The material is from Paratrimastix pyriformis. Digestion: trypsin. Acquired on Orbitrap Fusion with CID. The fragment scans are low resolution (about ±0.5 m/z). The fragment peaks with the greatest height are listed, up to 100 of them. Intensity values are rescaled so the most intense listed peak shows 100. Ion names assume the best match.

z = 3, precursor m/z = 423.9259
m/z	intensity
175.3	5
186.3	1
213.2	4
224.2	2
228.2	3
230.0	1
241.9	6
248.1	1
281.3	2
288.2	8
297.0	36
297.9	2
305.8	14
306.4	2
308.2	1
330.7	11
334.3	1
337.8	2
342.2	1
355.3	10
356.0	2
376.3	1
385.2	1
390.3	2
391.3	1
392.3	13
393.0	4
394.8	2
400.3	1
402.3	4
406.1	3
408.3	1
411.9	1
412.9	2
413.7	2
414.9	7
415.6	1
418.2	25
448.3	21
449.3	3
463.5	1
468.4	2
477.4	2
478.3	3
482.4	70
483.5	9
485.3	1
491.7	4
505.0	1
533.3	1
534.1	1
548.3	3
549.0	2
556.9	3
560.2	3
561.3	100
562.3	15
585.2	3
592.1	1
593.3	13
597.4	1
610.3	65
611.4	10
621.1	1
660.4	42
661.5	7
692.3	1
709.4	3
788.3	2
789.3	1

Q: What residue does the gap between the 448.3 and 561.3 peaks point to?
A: Taking the difference yields 113.0, in agreement with leucine or isoleucine (L/I), residue mass 113.1.

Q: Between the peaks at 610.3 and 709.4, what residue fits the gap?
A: Observed difference: 99.1. Matching residue: valine (V). Residue mass: 99.1.

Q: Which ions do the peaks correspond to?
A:
- b3, 561.3
- y4, 482.4
- y5, 610.3
- b4, 660.4
- p-H2O+++, 418.2
- b2, 448.3
- b3 isotope, 562.3
- y5++, 305.8
- y5-NH3, 593.3
- b4++, 330.7
- y6++, 355.3
- y5 isotope, 611.4
- y4 isotope, 483.5
- y2, 288.2
- b4 isotope, 661.5
- y4++, 241.9
- b7++, 491.7
- y3++, 213.2
- y6, 709.4
- b2 isotope, 449.3
- b8++, 548.3
- b5++, 394.8
- b5, 788.3
- b5 isotope, 789.3

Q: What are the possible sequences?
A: [TMT6plex]-AFLVQGHLR [secure, 99%]